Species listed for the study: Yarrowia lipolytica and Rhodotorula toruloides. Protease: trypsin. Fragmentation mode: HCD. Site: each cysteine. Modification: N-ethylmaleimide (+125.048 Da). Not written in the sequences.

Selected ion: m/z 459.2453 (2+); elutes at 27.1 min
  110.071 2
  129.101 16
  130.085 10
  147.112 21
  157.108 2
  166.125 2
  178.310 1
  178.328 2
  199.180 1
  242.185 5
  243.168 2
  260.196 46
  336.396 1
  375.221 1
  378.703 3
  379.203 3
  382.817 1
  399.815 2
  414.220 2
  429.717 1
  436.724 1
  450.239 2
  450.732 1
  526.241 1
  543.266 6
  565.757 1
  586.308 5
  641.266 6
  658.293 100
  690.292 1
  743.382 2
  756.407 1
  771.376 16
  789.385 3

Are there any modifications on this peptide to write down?
No modification to report.

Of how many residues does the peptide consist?
7 residues.

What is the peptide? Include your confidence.
RWAEDLK
Chance of being right: 0.95

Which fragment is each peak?
  147.112 y1
  260.196 y2
  375.221 y3
  414.220 b3
  543.266 b4
  658.293 b5
  771.376 b6
  129.101 y1-H2O
  130.085 y1-NH3
  242.185 y2-H2O
  243.168 y2-NH3
  526.241 b4-NH3
  641.266 b5-NH3
  743.382 a6
  450.239 precursor-H2O++
  450.732 precursor-NH3++

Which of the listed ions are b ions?
b3, b4, b5 and b6.